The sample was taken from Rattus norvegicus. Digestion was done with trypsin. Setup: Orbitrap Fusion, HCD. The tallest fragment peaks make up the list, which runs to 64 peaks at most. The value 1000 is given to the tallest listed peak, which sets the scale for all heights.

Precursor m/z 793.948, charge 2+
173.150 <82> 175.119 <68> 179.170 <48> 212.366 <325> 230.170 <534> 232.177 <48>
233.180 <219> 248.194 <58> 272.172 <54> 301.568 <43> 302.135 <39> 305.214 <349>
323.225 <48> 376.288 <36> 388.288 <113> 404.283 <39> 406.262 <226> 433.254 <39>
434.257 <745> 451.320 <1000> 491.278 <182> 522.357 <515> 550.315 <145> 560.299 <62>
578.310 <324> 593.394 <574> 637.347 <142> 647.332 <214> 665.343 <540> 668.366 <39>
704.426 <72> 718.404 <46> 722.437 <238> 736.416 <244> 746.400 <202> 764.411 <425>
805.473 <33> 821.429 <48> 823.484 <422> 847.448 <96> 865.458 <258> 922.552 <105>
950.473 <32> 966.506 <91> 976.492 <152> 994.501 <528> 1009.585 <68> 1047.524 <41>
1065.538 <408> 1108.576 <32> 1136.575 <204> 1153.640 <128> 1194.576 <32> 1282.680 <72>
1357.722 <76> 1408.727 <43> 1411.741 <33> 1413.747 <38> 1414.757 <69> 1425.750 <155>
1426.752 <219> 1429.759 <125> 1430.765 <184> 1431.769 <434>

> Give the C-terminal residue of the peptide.
K, that is, lysine.

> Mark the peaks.
y(1) at 451.320, b(1) at 434.257, y(3) at 593.394, b(4) at 665.343, b(7) at 994.501, y(2) at 522.357, b(5) at 764.411, y(5) at 823.484, b(8) at 1065.538, cleaved tag at 305.214, b(3) at 578.310, b(6) at 865.458, a(5) at 736.416, y(4) at 722.437, a(1) at 406.262, b(4)-H2O at 647.332, b(9) at 1136.575, b(5)-H2O at 746.400, b(2) at 491.278, b(7)-H2O at 976.492, a(3) at 550.315, a(4) at 637.347, y(9) at 1153.640, y(6) at 922.552, b(6)-H2O at 847.448, a(7) at 966.506, y(4)-H2O at 704.426, y(7) at 1009.585, b(3)-H2O at 560.299, b(8)-H2O at 1047.524, int TEA at 302.135, y(5)-H2O at 805.473, a(9) at 1108.576

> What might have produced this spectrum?
* [+304.2071]-EGSSVTEAAK[+304.2071] 99%

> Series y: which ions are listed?
y1, y2, y3, y4, y5, y6, y7 and y9.

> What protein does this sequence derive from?
Erythrocyte membrane protein band 4.1-like 3 (Epb41l3, A6KF70), residues 913 to 922 (not unique: other genes encoding it, 2).

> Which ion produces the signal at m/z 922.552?
The peak at m/z 922.552 is y(6): the last 6 residues (VTEAAK), charge 1+.

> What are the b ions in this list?
b1, b2, b3, b4, b5, b6, b7, b8 and b9.